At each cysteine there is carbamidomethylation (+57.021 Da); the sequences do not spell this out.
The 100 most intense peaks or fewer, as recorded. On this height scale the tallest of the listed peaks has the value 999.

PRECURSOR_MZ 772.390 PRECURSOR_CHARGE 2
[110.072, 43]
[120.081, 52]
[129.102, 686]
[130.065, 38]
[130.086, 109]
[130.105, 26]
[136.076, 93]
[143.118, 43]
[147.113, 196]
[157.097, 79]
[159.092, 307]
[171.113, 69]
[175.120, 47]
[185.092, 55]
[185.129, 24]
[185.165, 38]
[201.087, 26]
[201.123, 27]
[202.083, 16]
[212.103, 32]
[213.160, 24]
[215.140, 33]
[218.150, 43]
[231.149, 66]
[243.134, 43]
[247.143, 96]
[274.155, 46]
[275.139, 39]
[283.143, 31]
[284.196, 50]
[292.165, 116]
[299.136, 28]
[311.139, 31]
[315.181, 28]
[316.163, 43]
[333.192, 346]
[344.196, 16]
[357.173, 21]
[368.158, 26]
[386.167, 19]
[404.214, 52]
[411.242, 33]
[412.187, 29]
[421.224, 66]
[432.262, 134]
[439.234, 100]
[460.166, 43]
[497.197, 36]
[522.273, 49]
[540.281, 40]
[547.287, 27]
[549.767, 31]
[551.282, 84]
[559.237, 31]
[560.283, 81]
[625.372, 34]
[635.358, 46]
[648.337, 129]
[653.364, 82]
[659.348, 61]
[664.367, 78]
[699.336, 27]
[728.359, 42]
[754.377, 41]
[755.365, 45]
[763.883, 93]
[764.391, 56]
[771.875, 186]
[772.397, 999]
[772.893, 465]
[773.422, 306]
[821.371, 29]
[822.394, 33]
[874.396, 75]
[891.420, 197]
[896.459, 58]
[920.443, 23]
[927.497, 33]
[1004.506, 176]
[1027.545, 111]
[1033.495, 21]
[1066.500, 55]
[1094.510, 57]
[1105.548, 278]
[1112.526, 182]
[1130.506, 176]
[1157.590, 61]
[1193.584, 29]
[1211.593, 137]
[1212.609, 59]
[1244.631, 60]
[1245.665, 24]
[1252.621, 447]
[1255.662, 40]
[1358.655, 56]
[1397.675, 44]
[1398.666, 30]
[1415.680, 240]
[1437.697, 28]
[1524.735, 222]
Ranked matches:
1. KYFTIQDTDVWK, probability 0.99
Molecular formula: C73H106N16O21
Calculated monoisotopic mass: 1542.7718 Da
Intensity explained: 68%
Backbone bonds with an ion: 10 of 11
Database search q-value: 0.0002
Protein match: MATH domain-containing protein (At3g20370, A0A384KW99)
Precursor neutral mass: 1542.765 Da
Fragment ions:
ion	m/z
y1	147.113
y2	333.192
y3	432.262
y4	547.287
y5	648.337
y7	891.420
y8	1004.506
y9	1105.548
y10	1252.621
y11	1415.680
b2	292.165
b3	439.234
b4	540.281
b5	653.364
b7	896.459
b9	1112.526
b10	1211.593
b11	1397.675
b11^2	699.336
y1-18	129.102
y1-17	130.086
y2-18	315.181
y2-17	316.163
y7-17	874.396
b2-18	274.155
b2-17	275.139
b3-18	421.224
b4-18	522.273
b5-18	635.358
b9-18	1094.510
b10-18	1193.584
a3	411.242
a5	625.372
parent-17^2	763.883
parent^2	772.397
int. TI	215.140
int. YF-28	283.143
int. YF	311.139
int. YFT	412.187
int. QDTD	460.166
imm. F	120.081
imm. Y	136.076
imm. W	159.092
y1-18 M+1	130.105
parent-17^2 M+1	764.391
parent^2 M+1	772.893

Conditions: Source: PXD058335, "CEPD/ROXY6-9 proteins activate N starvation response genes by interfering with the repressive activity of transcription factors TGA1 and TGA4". In terms of species, the sample is from Arabidopsis thaliana. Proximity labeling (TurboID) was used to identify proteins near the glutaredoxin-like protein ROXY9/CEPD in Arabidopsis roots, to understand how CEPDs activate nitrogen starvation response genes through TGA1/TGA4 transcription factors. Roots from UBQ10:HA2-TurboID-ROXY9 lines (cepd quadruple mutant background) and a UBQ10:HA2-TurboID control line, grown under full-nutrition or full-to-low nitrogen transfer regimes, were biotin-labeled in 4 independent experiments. Sample details: strain: Col-0; material: root; treatment: biotin 150 µM, 1 h; extract: streptavidin pull-down of biotinylated proteins. Proteins were digested with trypsin. MS/MS acquired on Q Exactive HF. Multiply charged fragments may be listed at their singly charged m/z, since the data were charge-deconvoluted.